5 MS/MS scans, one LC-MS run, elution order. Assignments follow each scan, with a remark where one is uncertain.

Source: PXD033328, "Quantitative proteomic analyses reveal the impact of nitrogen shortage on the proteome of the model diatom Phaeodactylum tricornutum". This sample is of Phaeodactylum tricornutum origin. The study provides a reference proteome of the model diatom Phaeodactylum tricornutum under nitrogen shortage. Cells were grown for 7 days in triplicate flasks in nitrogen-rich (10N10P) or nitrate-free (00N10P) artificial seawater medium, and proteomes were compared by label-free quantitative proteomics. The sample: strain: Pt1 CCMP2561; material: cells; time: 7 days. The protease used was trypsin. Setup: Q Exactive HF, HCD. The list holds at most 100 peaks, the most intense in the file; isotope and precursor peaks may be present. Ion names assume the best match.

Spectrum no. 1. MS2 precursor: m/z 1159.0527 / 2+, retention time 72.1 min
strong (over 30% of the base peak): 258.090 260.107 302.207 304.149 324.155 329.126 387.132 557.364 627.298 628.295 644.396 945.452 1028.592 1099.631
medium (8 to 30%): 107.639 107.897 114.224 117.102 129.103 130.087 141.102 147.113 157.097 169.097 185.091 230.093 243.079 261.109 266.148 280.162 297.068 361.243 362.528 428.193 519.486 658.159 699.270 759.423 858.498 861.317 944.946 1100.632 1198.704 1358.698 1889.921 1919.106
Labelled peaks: y1 = 147.113, y3 = 361.243, y5 = 557.364, y6 = 644.396, y7 = 759.423, y8 = 858.498, y10 = 1028.592, y11 = 1099.631, y12 = 1198.704, y18(2+) = 944.946, b2 = 260.107, b4 = 428.193, y1-H2O = 129.103, y1-NH3 = 130.087, internal-PAP = 266.148, internal-C(+57.02)PA = 329.126, internal-PC(+57.02)E = 387.132, b2 iso1 = 261.109, y18(2+) iso1 = 945.452, y11 iso1 = 1100.632
Peptide matches:
1. VC(+57.02)PAPC(+57.02)EGSC(+57.02)VAGLVDSPVTIK picked at isotope +1 | 0.99

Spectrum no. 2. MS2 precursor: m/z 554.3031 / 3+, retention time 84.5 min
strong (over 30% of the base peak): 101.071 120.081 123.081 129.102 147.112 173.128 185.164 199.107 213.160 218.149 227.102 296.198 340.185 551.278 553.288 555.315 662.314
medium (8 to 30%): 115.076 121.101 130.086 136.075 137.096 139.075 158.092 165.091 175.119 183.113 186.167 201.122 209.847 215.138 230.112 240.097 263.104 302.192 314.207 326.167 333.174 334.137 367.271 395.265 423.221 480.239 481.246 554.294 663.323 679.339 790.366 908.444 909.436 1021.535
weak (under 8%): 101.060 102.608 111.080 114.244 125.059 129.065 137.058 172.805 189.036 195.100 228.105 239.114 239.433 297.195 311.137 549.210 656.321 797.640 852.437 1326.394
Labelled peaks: y1 = 147.112, y2 = 218.149, y3 = 333.174, y4 = 480.239, y5 = 551.278, y6 = 679.339, y8 = 908.444, y9 = 1021.535, b2 = 213.160, b3 = 314.207, y1-H2O = 129.102, y1-NH3 = 130.086, y2-NH3 = 201.122, y6-NH3 = 662.314, y7-NH3 = 790.366, b3-H2O = 296.198, b4-H2O = 395.265, a2 = 185.164, internal-PE-CO = 199.107, internal-LT = 215.138, internal-PE = 227.102, internal-TQ = 230.112, internal-FD = 263.104, internal-AFD = 334.137, internal-PEL = 340.185, Q immonium = 101.071, F immonium = 120.081, a2 iso1 = 186.167, internal-PE iso1 = 228.105, y4 iso1 = 481.246, y6-NH3 iso1 = 663.323
Peptide matches:
1. VLTVPELTQQAFDAK picked at isotope +1 | 0.99

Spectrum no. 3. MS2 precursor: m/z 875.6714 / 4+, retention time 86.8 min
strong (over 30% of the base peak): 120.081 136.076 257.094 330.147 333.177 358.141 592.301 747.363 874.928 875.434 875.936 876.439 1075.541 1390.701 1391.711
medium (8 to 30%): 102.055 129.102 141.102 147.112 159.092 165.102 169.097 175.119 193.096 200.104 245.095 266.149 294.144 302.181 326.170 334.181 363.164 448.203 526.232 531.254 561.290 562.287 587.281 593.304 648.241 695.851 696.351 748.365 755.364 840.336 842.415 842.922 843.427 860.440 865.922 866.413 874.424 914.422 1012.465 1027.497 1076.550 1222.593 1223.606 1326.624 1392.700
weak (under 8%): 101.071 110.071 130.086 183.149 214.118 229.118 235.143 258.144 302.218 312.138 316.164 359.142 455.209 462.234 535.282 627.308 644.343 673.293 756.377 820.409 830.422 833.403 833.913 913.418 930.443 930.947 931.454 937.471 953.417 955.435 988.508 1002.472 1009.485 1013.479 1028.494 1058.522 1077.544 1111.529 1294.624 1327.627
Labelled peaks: y1 = 175.119, y5 = 535.282, y6 = 592.301, y7 = 755.364, y9 = 955.435, y10 = 1012.465, y11 = 1111.529, y13 = 1326.624, y18(2+) = 930.443, y20(2+) = 1009.485, b6 = 587.281, b9 = 914.422, b10 = 1027.497, y3-NH3 = 316.164, a2 = 129.102, a3 = 258.144, internal-PLD = 326.170, internal-PLDE = 455.209, Q immonium = 101.071, E immonium = 102.055, H immonium = 110.071, F immonium = 120.081, Y immonium = 136.076, y6 iso1 = 593.304, y18(2+) iso1 = 930.947, y18(2+) iso2 = 931.454, b10 iso1 = 1028.494, y13 iso1 = 1327.627
Peptide matches:
1. VGEGPFPTELPLDEGTPGEHLSQVGAEYGTTTGR picked at isotope +1 | 0.90

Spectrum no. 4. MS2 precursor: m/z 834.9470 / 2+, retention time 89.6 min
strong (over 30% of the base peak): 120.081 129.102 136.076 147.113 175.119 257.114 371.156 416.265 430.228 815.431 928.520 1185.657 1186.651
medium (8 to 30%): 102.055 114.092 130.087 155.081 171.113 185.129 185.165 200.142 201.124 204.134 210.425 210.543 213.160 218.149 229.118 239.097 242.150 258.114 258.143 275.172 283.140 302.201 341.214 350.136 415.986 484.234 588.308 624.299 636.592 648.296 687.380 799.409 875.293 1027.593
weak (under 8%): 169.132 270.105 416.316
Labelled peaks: y1 = 175.119, y4 = 416.265, y6 = 588.308, y7 = 687.380, y8 = 815.431, y9 = 928.520, y10 = 1027.593, y12 = 1185.657, b2 = 257.114, b3 = 371.156, b4 = 484.234, b6-H2O = 624.299, a1 = 114.092, a2 = 229.118, internal-IG = 171.113, internal-IA = 185.129, internal-VL-CO = 185.165, internal-TV = 201.124, internal-VL = 213.160, internal-LQ = 242.150, internal-GTV = 258.143, y12 iso1 = 1186.651
Peptide matches:
1. (+42.01)-VDNIGTVLQVGDGIAR | 0.85

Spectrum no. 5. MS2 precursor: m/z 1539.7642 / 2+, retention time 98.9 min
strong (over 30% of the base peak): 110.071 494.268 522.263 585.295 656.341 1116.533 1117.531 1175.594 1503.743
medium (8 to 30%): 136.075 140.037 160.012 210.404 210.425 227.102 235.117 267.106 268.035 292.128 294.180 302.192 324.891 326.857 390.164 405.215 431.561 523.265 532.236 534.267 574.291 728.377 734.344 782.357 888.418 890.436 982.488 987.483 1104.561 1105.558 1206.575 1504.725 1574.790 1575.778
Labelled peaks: y2 = 294.180, y4 = 585.295, y5 = 656.341, y7 = 890.436, y9 = 1116.533, y13 = 1574.790, b5 = 522.263, b7 = 734.344, b11 = 1104.561, b12 = 1175.594, b15 = 1504.725, y3-NH3 = 405.215, b9-H2O = 888.418, b10-H2O = 987.483, a5 = 494.268, internal-PE = 227.102, internal-HP = 235.117, internal-EH = 267.106, internal-YQ = 292.128, internal-PEY = 390.164, internal-PEYAA = 532.236, H immonium = 110.071, Y immonium = 136.075, b5 iso1 = 523.265, b11 iso1 = 1105.558, y9 iso1 = 1117.531
Peptide matches:
1. AALEHPDATVVAVN(+0.98)DPFLTPEYAAYQFK | 0.45
2. AALEHPDATVVAVNDPFLTPEYAAYQFK picked at isotope +1 | 0.45